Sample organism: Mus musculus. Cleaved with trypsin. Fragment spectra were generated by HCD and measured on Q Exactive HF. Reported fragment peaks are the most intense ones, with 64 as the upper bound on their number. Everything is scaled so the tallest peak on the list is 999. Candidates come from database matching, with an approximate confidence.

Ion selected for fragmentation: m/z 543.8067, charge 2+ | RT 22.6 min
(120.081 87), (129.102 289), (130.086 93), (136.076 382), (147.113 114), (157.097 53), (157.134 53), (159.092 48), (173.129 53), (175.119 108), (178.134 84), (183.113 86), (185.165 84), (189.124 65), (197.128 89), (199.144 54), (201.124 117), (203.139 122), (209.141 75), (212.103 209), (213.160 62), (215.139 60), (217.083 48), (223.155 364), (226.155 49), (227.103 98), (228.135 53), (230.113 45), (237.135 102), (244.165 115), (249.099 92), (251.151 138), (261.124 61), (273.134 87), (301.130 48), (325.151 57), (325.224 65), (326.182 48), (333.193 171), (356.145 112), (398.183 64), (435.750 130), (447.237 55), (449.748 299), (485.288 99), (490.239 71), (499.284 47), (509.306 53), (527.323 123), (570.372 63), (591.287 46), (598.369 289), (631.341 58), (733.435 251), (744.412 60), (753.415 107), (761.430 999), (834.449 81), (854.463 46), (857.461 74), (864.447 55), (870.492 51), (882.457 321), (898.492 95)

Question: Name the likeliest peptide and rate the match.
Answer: RQSLIYHVA [0.98]

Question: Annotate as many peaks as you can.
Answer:
| m/z | ion |
|---|---|
| 761.43 | b6 |
| 136.08 | Y immonium |
| 449.75 | b7++ |
| 598.37 | b5 |
| 733.44 | a6 |
| 485.29 | b4 |
| 898.49 | b7 |
| 189.12 | y2 |
| 570.37 | a5 |
| 744.41 | b6-NH3 |
| 870.49 | a7 |
| 326.18 | y3 |
| 499.28 | b8++ |

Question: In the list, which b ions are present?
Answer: b4, b5, b6, b7 and b8.